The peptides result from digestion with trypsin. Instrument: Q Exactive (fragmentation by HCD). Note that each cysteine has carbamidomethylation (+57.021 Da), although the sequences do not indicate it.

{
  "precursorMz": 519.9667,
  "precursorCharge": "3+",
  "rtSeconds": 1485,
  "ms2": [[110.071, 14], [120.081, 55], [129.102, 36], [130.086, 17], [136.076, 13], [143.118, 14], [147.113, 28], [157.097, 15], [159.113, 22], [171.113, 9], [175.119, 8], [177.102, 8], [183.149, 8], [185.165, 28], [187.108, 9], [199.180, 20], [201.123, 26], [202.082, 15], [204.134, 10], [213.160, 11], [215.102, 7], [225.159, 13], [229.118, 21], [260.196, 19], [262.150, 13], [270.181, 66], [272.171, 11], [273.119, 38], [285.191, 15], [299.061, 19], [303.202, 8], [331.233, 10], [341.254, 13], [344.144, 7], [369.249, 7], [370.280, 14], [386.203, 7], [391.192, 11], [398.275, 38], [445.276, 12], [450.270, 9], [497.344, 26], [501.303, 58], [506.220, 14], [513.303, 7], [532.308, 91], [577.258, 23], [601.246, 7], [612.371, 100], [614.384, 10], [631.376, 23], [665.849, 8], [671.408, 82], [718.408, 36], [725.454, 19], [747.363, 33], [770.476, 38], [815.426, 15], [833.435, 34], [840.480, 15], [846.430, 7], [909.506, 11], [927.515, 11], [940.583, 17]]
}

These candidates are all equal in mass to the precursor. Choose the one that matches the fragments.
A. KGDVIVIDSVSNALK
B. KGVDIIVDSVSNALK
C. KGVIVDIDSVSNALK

C (KGVIVDIDSVSNALK). b and y ions matched to peaks: 13 for A, 13 for B and 15 for C.

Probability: 99%
What each peak is:
129.102 → y1-H2O
130.086 → y1-NH3
147.113 → y1
260.196 → y2
273.119 → int. SNA
285.191 → b3
331.233 → y3
344.144 → int. DID
370.280 → a4
386.203 → int. SNAL
398.275 → b4
445.276 → y4
497.344 → b5
532.308 → y5
612.371 → b6
631.376 → y6
718.408 → y7
725.454 → b7
815.426 → y8-H2O
833.435 → y8
840.480 → b8
909.506 → b9-H2O
927.515 → b9
Probable co-eluting peptide: VGLVGLPTVGK (2+, m/z 520.33): b2 157.097, y2 204.134, b3 270.181, y3 303.202, b4 369.249, y5 501.303, y6 614.384, y7 671.408, y8 770.476, y10 940.583